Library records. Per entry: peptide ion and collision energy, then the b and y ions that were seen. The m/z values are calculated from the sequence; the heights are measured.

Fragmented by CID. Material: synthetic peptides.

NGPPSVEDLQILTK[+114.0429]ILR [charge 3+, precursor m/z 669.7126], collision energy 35
269.1244 = 3 (b3), 288.2030 = 9 (y2), 372.7400 = 6 (y5²⁺), 401.2871 = 9 (y3), 429.2820 = 12 (y6²⁺), 485.8240 = 6 (y7²⁺), 549.8533 = 15 (y8²⁺), 552.2776 = 6 (b6), 606.3953 = 26 (y9²⁺), 643.4250 = 15 (y4),
728.4301 = 56 (y11²⁺), 744.4727 = 18 (y5), 777.9643 = 9 (y12²⁺), 796.3472 = 6 (b8), 821.4803 = 18 (y13²⁺), 857.5567 = 15 (y6), 860.4674 = 6 (b15²⁺), 870.0067 = 100 (y14²⁺), 909.4312 = 6 (b9), 917.0095 = 18 (b16²⁺),
918.5331 = 41 (y15²⁺), 947.0438 = 6 (y16²⁺), 970.6407 = 6 (y7), 1037.4899 = 3 (b10)

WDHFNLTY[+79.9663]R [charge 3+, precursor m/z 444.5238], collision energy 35
175.1190 = 3 (y1), 260.1018 = 10 (y3²⁺), 302.1135 = 2 (b2), 316.6438 = 11 (y4²⁺), 350.6455 = 5 (b5²⁺), 373.6653 = 3 (y5²⁺), 407.1876 = 10 (b6²⁺), 418.1486 = 51 (y2), 439.1725 = 100 (b3), 447.1995 = 1 (y6²⁺),
457.7114 = 5 (b7²⁺), 515.7289 = 3 (y7²⁺), 519.1963 = 62 (y3), 573.2424 = 33 (y8²⁺), 586.2408 = 2 (b4), 632.2803 = 12 (y4), 700.2838 = 9 (b5), 746.3233 = 2 (y5), 813.3679 = 4 (b6)

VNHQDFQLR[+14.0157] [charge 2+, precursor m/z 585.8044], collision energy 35
189.1346 = 1 (y1), 302.2187 = 2 (y2), 351.1775 = 6 (b3), 430.2773 = 1 (y3), 479.2361 = 64 (b4), 536.2701 = 10 (y8²⁺), 577.3456 = 100 (y4), 594.2631 = 2 (b5), 692.3726 = 13 (y5), 741.3315 = 1 (b6),
820.4312 = 21 (y6), 869.3900 = 2 (b7), 957.4901 = 5 (y7), 982.4741 = 2 (b8)

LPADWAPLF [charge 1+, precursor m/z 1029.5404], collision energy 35
376.2231 = 10 (y3), 397.2082 = 9 (b4), 447.2602 = 9 (y4), 583.2875 = 10 (b5), 633.3395 = 3 (y5), 654.3246 = 100 (b6), 748.3665 = 2 (y6), 751.3774 = 37 (b7), 819.4036 = 6 (y7), 864.4614 = 98 (b8),
916.4564 = 7 (y8)

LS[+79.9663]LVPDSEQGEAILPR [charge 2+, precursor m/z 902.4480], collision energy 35
272.1717 = 5 (y2), 385.2558 = 17 (y3), 394.1738 = 1 (b3), 442.2534 = 1 (y8²⁺), 493.2422 = 14 (b4), 498.3398 = 3 (y4), 569.3770 = 7 (y5), 656.3306 = 34 (y12²⁺), 698.4196 = 2 (y6), 705.3219 = 6 (b6),
755.4410 = 7 (y7), 762.4069 = 2 (y14²⁺), 792.3539 = 2 (b7), 883.4996 = 5 (y8), 1012.5422 = 3 (y9), 1099.5742 = 8 (y10), 1214.6012 = 2 (y11), 1235.5192 = 1 (b11), 1311.6539 = 100 (y12), 1410.7223 = 1 (y13),
1419.6403 = 6 (b13), 1532.7244 = 4 (b14)

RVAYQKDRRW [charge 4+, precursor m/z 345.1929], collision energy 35
254.1453 = 1 (y5³⁺), 256.1768 = 29 (b2), 259.1533 = 61 (y3²⁺), 287.8241 = 9 (b7³⁺), 309.6715 = 2 (b5²⁺), 316.6668 = 10 (y4²⁺), 327.2139 = 95 (b3), 351.1859 = 11 (y7³⁺), 373.7190 = 1 (b6²⁺), 374.8650 = 5 (y8³⁺),
380.7143 = 60 (y5²⁺), 391.8915 = 49 (b9³⁺), 407.8878 = 1 (y9³⁺), 431.2325 = 30 (b7²⁺), 444.7436 = 100 (y6²⁺), 490.2773 = 20 (b4), 509.2831 = 19 (b8²⁺), 517.2994 = 8 (y3), 526.2752 = 38 (y7²⁺), 561.7938 = 8 (y8²⁺),
611.3280 = 2 (y9²⁺), 618.3358 = 3 (b5)